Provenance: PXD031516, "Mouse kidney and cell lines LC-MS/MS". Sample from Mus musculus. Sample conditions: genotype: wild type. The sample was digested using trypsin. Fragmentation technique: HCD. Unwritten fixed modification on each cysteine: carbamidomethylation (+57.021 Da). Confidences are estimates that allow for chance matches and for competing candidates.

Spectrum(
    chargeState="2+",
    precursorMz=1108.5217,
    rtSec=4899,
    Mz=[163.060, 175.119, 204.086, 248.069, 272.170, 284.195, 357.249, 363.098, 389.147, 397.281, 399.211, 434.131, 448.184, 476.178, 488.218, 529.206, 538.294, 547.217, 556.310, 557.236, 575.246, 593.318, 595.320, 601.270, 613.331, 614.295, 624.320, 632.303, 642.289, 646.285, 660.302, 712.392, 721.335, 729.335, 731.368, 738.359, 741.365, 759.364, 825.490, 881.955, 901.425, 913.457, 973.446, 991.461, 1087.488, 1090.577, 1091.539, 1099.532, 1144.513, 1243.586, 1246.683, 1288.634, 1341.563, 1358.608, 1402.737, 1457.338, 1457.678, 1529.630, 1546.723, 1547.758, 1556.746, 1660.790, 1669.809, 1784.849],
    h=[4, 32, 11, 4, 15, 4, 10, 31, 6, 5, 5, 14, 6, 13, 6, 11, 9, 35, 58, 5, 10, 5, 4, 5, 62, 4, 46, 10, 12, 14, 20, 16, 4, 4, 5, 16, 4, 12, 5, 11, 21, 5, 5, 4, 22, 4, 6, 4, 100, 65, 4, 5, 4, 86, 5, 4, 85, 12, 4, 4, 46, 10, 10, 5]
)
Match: LASCDIVVDVGGEYNPQSHR, probability 99%
Modified residues: only the fixed ones | Backbone bonds with an ion: 13 of 19 | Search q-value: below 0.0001 | Protein: MYG1 exonuclease (Myg1, Q9JK81) | Protein's organism: Mus musculus | Precursor neutral mass: 2215.029 Da | Order not shown by the fragments: L1-C4, G12-E13, P16-Q17, S18-H19
Ion assignments: {"175.119": "y1", "248.069": "internal-SC", "363.098": "internal-SCD", "389.147": "internal-CDI", "399.211": "y3", "434.131": "internal-ASCD", "476.178": "internal-SCDI", "488.218": "internal-CDIV", "529.206": "b5-H2O", "547.217": "b5", "624.320": "y5", "632.303": "a6", "642.289": "b6-H2O", "660.302": "b6", "721.335": "y6-NH3", "729.335": "y13²⁺", "738.359": "y6", "741.365": "b7-H2O", "759.364": "b7", "901.425": "y7", "1087.488": "y9", "1099.532": "parent-H2O²⁺", "1144.513": "y10", "1243.586": "y11", "1341.563": "y12-NH3", "1358.608": "y12", "1457.678": "y13", "1556.746": "y14", "1669.809": "y15", "1784.849": "y16"}